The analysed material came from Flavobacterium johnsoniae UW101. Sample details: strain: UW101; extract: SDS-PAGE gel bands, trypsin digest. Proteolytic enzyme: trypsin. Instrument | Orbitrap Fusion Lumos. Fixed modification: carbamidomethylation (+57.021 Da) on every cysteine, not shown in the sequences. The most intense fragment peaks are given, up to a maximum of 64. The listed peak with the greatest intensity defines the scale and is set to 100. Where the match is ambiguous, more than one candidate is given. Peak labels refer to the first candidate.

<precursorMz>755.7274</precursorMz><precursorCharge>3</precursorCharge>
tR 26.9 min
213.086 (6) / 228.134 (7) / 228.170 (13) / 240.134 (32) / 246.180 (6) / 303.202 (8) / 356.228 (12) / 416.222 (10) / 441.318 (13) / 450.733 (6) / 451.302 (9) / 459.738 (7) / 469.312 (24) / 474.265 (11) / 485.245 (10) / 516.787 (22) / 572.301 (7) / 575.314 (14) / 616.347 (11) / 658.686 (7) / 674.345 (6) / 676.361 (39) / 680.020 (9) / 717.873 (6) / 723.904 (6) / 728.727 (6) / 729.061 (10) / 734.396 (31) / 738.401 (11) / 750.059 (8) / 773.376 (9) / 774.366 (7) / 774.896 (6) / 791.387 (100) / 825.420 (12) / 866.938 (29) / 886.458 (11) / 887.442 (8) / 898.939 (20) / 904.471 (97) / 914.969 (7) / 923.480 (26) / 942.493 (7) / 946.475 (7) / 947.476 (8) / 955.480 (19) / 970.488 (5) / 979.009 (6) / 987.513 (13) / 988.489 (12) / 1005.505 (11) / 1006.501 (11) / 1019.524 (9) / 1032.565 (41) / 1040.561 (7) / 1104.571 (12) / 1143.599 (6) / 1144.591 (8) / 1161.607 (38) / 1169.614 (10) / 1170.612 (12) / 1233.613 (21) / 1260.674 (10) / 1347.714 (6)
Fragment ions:
- y(2) +VK, 246.180
- y(3) +G, 303.202
- y(5) +GN, 474.265
- y(6) +T, 575.314
- y(7) +T, 676.361
- y(8) +D, 791.387
- y(9) +I, 904.471
- y(10) +K, 1032.565
- y(10) 2+, 516.787
- y(11) +E, 1161.607
- y(12) +V, 1260.674
- y(13) +S, 1347.714
- y(14) 2+ +S, 717.873
- y(15) 2+ +N, 774.896
- y(16) 2+ +T, 825.420
- y(17) 2+ +M[Oxidation], 898.939
- y(18) 2+ +I, 955.480
- y(19) 2+ +K, 1019.524
- y(19) 3+, 680.020
- b(3) +AGV, 228.134
- b(4) +K, 356.228
- b(5) +I, 469.312
- b(6) +M[Oxidation], 616.347
- b(8) 2+ +TN, 416.222
- b(9) 2+ +S, 459.738
- b(10) +S, 1005.505
- b(11) +V, 1104.571
- b(12) +E, 1233.613
- y(2)-H2O, 228.170
- y(8)-H2O, 773.376
- y(8)-NH3, 774.366
- y(9)-H2O, 886.458
- y(9)-NH3, 887.442
- y(11)-H2O, 1143.599
- y(11)-NH3, 1144.591
- y(11)-H2O 2+, 572.301
- y(17)-CH4SO 2+, 866.938
- y(18)-CH4SO 2+, 923.480
- y(18)-H2O 2+, 946.475
- b(5)-H2O, 451.302
- b(9)-H2O 2+, 450.733
- b(12)-CH4SO, 1169.614
- a(5), 441.318
- precursor-CH4SO 3+, 734.396
- precursor-NH3 3+, 750.059
- b(10) 13C, 1006.501
- b(12)-CH4SO 13C, 1170.612
Best hit: AGVKIM[Oxidation]TNSSVEKIDTTGNGVK
Posterior probability: 0.99
Calculated monoisotopic mass: 2264.1682 Da
Bond coverage: 17 of 21
Protein's organism: Flavobacterium johnsoniae